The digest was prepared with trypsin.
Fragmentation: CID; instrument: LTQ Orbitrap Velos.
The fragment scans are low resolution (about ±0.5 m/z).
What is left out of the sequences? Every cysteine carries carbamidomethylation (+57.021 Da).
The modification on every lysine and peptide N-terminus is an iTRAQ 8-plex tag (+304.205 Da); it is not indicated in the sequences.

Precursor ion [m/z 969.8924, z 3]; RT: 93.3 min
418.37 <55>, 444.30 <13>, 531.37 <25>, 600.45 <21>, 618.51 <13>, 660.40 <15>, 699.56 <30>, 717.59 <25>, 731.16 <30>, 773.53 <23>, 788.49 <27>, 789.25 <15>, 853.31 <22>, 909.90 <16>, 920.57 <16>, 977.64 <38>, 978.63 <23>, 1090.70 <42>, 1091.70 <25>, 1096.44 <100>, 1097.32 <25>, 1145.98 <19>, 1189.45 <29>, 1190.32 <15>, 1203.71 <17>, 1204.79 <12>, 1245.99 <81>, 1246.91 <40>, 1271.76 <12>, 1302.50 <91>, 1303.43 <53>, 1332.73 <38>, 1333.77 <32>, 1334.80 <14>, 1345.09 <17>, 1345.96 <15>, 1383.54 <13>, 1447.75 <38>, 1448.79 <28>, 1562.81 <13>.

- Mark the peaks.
  444.30 → y4
660.40 → y6 +SE
773.53 → y7 +I
920.57 → y8 +F
977.64 → y9 +G
1090.70 → y10 +L
1203.71 → y11 +I
1332.73 → y12 +E
1447.75 → y13 +D
1562.81 → y14 +D
1096.44 → y17++ +PKV
1145.98 → y18++ +V
1189.45 → y19++ +S
1245.99 → y20++ +L
418.37 → b1 +I
531.37 → b2 +L
618.51 → b3 +S
717.59 → b4 +V
788.49 → b9++
853.31 → b10++ +E
909.90 → b11++ +I
600.45 → b3-H2O
699.56 → b4-H2O
731.16 → b8++ or y17+++
978.63 → y9 M+1
1091.70 → y10 M+1
1204.79 → y11 M+1
1333.77 → y12 M+1
1448.79 → y13 M+1

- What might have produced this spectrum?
  ILSVPKVDDEILGFISEATPR (99%)